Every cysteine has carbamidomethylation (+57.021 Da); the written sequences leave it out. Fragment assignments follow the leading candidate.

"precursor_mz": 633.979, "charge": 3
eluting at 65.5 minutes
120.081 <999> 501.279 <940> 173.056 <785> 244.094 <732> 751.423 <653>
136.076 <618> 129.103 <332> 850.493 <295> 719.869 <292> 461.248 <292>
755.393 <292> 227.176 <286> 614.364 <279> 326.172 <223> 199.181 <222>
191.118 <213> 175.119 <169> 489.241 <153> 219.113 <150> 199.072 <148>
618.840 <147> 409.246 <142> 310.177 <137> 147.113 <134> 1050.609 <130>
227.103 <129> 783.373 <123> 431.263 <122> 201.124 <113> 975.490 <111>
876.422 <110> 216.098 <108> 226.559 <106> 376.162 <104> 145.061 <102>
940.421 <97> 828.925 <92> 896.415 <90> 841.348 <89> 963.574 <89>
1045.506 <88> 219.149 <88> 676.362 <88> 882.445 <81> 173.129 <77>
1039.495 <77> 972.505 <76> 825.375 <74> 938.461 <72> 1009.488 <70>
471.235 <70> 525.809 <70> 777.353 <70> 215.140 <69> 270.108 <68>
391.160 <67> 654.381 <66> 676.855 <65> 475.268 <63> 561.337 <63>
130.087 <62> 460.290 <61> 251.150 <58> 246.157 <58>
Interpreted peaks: 175.119 = y1+ +R; 246.157 = y2+ +A; 501.279 = y5+ +PAS; 614.364 = y6+ +I; 751.423 = y7+ +H; 850.493 = y8+ +V; 963.574 = y9+ +L; 1050.609 = y10+ +S; 525.809 = y10++; 618.840 = y12++ +GE; 719.869 = y14++ +SD; 755.393 = y15++ +A; 828.925 = y16++ +F; 173.056 = b2+ +DG; 244.094 = b3+ +A; 391.160 = b4+ +F; 145.061 = a2+; 216.098 = a3+; 173.129 = int SL-CO; 191.118 = int AF-CO; 201.124 = int SL; 219.113 = int AF; 251.150 = int HI; 120.081 = immonium F
Suggested sequence: DGAFASDGESLVHIPASAR (prob. 0.99)
Mods: none; Molecular formula: C81H126N24O29; Cleavages seen: 13 of 18; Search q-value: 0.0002; Organism: Fervidobacterium pennivorans; Precursor neutral mass: 1898.915 Da; Order not fixed by the main ion series: D1-G2, S6-D7, G8-E9, P15-S17

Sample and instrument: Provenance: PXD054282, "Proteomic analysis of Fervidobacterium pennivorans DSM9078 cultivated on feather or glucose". Species: Fervidobacterium pennivorans DSM 9078. Recorded for this sample: strain: DSM 9078; genome: CP003260. Proteins were subjected to digestion with trypsin. Analysis was carried out on Orbitrap Exploris 480.